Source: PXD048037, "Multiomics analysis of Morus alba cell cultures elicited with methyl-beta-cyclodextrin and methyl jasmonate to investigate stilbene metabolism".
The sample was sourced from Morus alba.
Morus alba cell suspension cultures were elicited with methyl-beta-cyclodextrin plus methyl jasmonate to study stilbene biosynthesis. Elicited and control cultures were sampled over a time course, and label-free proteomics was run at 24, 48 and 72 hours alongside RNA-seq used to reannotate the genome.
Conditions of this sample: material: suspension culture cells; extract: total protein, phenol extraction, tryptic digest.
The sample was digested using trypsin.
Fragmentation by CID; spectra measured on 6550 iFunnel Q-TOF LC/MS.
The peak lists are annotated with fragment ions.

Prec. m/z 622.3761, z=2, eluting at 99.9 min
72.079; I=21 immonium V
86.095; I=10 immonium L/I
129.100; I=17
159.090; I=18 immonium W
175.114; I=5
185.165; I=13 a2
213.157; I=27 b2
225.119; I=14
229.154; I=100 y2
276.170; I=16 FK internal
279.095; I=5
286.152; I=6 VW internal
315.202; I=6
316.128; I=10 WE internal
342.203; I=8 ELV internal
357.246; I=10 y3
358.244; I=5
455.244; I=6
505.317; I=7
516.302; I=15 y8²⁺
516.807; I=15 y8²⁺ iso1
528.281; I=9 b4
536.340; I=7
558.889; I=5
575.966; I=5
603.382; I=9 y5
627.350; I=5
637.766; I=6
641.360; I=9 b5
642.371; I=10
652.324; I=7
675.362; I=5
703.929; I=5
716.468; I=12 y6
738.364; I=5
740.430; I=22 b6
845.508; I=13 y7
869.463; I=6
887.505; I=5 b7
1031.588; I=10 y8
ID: LVWELVFKPL
Match confidence: 0.99
Matched intensity: 74%; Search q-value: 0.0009; Precursor neutral mass: 1242.738 Da; Specificity: one end was not made by the enzyme